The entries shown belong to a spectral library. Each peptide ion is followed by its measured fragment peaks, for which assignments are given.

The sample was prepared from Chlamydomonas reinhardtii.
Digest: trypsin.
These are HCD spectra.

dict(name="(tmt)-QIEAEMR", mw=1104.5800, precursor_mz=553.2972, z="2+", peaks=[
    (110.071,8),
    (112.087,13,"imm. R-NH3"),
    (113.071,5),
    (115.086,7),
    (116.070,10),
    (136.075,5),
    (158.092,25,"y1-NH3"),
    (167.055,2),
    (173.149,7),
    (174.069,11),
    (175.118,83,"y1"),
    (175.155,4),
    (176.159,7),
    (188.159,9),
    (201.086,5,"internal-EA"),
    (225.042,2),
    (230.169,76,"intact tag"),
    (239.094,7),
    (243.133,3,"internal-IE"),
    (247.196,3),
    (248.180,5),
    (273.211,2),
    (289.132,22,"y2-NH3"),
    (306.158,100,"y2"),
    (314.169,4,"internal-IEA"),
    (330.232,19,"a1"),
    (331.216,8),
    (345.195,5),
    (358.227,37,"b1"),
    (359.211,9),
    (376.274,21),
    (433.295,3),
    (443.316,8,"a2"),
    (471.311,20,"b2"),
    (488.254,6),
    (504.332,8),
    (506.236,20,"y4"),
    (544.291,2,"precursor-H2O++"),
    (544.781,3,"precursor-NH3++"),
    (545.309,4),
    (572.359,7,"a3"),
    (600.353,52,"b3"),
    (617.418,2),
    (635.279,9,"y5"),
    (643.394,5,"a4"),
    (650.811,6),
    (659.362,3),
    (671.390,51,"b4"),
    (674.352,5),
    (748.360,17,"y6"),
    (750.877,14),
    (761.476,5),
    (772.437,21,"a5"),
    (800.432,60,"b5"),
    (876.419,8),
    (876.501,2),
    (930.431,5),
    (931.435,6),
    (933.442,8),
    (947.458,17),
    (947.540,10),
    (948.456,39),
    (948.541,22),
    (950.466,31)
])
How sure: 99%

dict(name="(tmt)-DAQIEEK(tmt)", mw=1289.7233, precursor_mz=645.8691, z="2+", peaks=[
    (110.071,4),
    (112.087,5),
    (158.092,5),
    (173.149,6),
    (175.118,32),
    (175.156,9),
    (186.152,5),
    (188.159,10),
    (230.169,96,"intact tag"),
    (232.139,4),
    (245.124,5),
    (248.180,21),
    (273.212,21),
    (290.145,5),
    (330.233,5),
    (345.196,100,"b1"),
    (358.227,4),
    (361.218,5),
    (376.274,37,"y1"),
    (388.238,5,"a2"),
    (416.233,16,"b2"),
    (431.127,5),
    (444.264,7),
    (473.254,12),
    (487.306,4,"y2-H2O"),
    (505.317,21,"y2"),
    (515.301,11),
    (516.296,5,"a3"),
    (544.292,22,"b3"),
    (560.286,4),
    (581.809,10),
    (586.338,9),
    (607.313,4),
    (613.318,22),
    (619.319,14),
    (629.379,8,"a4"),
    (634.359,22,"y3"),
    (636.859,4,"precursor-H2O++"),
    (657.375,16,"b4"),
    (673.371,8),
    (705.397,6),
    (747.443,11,"y4"),
    (758.424,4,"a5"),
    (776.433,6),
    (786.418,20,"b5"),
    (801.430,6),
    (818.434,17),
    (840.913,8),
    (847.469,8),
    (858.473,5,"y5-NH3"),
    (887.473,5),
    (902.478,4),
    (915.459,14,"b6"),
    (930.472,15),
    (933.465,11),
    (946.538,57,"y6"),
    (947.970,4),
    (1061.569,15),
    (1115.574,6),
    (1116.587,7),
    (1118.580,4),
    (1132.600,15),
    (1133.603,42),
    (1135.612,21)
])
How sure: 99%

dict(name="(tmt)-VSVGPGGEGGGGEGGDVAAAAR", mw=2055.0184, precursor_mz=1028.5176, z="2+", peaks=[
    (113.985,5),
    (114.333,7),
    (114.337,8),
    (114.961,5),
    (158.092,7,"y1-NH3"),
    (175.118,36,"y1"),
    (188.159,6),
    (230.169,100,"intact tag"),
    (239.912,5),
    (246.155,7,"y2"),
    (284.755,5),
    (300.165,6,"y3-NH3"),
    (301.242,50,"a1"),
    (329.237,58,"b1"),
    (386.258,7),
    (388.273,8,"a2"),
    (398.259,7,"b2-H2O"),
    (416.269,97,"b2"),
    (460.270,5),
    (473.326,6),
    (487.342,25,"a3"),
    (497.327,12,"b3-H2O"),
    (515.336,41,"b3"),
    (536.936,6),
    (558.333,86,"y6"),
    (572.358,43,"b4"),
    (699.400,6),
    (783.450,8,"b7"),
    (787.404,24,"y9"),
    (791.979,7),
    (912.496,21,"b8"),
    (945.995,7),
    (946.195,6),
    (969.503,6),
    (1020.002,10,"precursor-NH3++"),
    (1144.528,26,"y14"),
    (1145.533,34,"y14 M+1"),
    (1331.590,8),
    (1388.607,8),
    (1484.670,9,"y18"),
    (1485.677,36),
    (1499.695,27),
    (1541.687,22,"y19"),
    (1542.684,67),
    (1598.743,6),
    (1641.753,23),
    (1728.787,57),
    (1827.845,10),
    (1898.894,8),
    (1899.891,31)
])
How sure: 99%